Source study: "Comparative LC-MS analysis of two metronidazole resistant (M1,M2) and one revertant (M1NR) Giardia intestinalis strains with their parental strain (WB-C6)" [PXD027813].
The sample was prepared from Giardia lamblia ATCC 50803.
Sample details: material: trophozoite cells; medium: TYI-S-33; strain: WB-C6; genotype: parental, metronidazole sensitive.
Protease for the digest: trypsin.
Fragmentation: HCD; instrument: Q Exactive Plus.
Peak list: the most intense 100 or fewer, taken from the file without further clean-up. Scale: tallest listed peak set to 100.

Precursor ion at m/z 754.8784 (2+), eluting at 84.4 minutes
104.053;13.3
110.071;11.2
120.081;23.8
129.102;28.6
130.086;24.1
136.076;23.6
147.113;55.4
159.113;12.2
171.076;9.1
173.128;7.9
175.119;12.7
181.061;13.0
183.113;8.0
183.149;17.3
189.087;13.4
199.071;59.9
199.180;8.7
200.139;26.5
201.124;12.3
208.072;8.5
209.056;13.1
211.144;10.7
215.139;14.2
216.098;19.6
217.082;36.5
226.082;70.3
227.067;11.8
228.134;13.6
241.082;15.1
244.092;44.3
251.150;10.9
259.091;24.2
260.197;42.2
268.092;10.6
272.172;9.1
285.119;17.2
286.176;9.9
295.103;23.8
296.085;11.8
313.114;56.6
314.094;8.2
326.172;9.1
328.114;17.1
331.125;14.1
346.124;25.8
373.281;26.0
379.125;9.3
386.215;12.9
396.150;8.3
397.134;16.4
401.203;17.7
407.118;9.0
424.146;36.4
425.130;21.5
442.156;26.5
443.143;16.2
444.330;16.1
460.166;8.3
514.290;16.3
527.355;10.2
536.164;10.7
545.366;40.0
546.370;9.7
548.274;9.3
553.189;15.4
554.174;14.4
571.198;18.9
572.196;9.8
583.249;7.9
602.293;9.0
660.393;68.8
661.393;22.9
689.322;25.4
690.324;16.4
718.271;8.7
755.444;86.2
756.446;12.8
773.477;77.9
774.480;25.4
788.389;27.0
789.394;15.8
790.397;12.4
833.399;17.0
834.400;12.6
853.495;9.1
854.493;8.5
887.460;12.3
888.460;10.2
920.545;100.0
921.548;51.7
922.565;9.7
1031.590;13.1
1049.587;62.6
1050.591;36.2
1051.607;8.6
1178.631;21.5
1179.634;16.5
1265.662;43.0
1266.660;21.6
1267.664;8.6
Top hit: ENSEEFLDTALLK (firm)
Precursor error: +1.1 ppm; Matched intensity: 61%; Precursor neutral mass: 1507.742 Da; Order not fixed by the main ion series: E1-N2, T9-A10
Peak annotations: y1 (147.113); y2 (260.197); y3 (373.281); y5 (545.366); y6 (660.393); y7 (773.477); y8 (920.545); y9 (1049.587); y10 (1178.631); y11 (1265.662); b2 (244.092); b3 (331.125); b4 (460.166); y1-H2O (129.102); y1-NH3 (130.086); y5-H2O (527.355); b2-H2O (226.082); b2-NH3 (227.067); b3-H2O (313.114); b4-H2O (442.156); b4-NH3 (443.143); b5-H2O (571.198); b6-H2O (718.271); a2 (216.098); SE-CO internal (189.087); SE-H2O internal (199.071); SE internal (217.082); EE-H2O internal (241.082); EE internal (259.091); TAL internal (286.176); SEE-H2O internal (328.114); SEE internal (346.124); LDTA internal (401.203); imm. F (120.081); y5 isotope (546.370); y6 isotope (661.393); y7 isotope (774.480); y8 isotope (921.548); y9 isotope (1050.591); y10 isotope (1179.634); y11 isotope (1266.660); y11 2nd isotope (1267.664)